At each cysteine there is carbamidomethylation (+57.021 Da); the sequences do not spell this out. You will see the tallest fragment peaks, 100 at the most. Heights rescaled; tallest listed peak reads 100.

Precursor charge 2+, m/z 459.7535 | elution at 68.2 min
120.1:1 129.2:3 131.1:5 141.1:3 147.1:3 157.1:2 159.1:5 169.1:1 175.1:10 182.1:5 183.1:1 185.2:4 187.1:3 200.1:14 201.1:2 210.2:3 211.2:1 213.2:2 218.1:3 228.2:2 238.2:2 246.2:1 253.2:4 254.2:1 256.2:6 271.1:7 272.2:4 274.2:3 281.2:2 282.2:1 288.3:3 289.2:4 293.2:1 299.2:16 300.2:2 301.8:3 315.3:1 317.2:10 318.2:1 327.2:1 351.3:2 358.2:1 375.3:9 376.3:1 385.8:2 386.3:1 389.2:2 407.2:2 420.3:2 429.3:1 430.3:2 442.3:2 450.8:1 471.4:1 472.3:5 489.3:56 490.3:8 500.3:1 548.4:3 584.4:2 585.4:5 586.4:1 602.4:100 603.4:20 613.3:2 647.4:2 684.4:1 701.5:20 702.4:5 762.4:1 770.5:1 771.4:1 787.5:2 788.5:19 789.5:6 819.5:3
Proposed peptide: (+43.01)-SSVINSIR (0.85)
Modified residues: carbamylation on the N-terminus
Formula: C37H67N13O14
Theoretical neutral mass: 917.4930 Da
Bond coverage: 7 of 7
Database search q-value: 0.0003
Protein: LINE-1 type transposase domain-containing protein 1 (L1TD1, Q5T7N2)
Location: 619-626
Organism: Homo sapiens
Residues whose order the peaks leave open: none
Labelled peaks: 131.1 = b1 | 157.1 = y1-H2O | 175.1 = y1 | 200.1 = b2-H2O | 218.1 = b2 | 271.1 = y2-NH3 | 288.3 = y2 | 289.2 = a3 | 299.2 = b3-H2O | 301.8 = y5^2+ | 317.2 = b3 | 351.3 = y6^2+ | 375.3 = y3 | 376.3 = y3 isotope | 472.3 = y4-NH3 | 489.3 = y4 | 490.3 = y4 isotope | 585.4 = y5-NH3 | 586.4 = y5-NH3 isotope | 602.4 = y5 | 603.4 = y5 isotope | 613.3 = b6-H2O | 701.5 = y6 | 702.4 = y6 isotope | 788.5 = y7 | 789.5 = y7 isotope

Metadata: Organism(s): Homo sapiens. The proteins were cleaved with trypsin. These are HCD spectra acquired on Orbitrap Fusion Lumos. Fragments were measured at unit resolution, so match them within 0.5 m/z.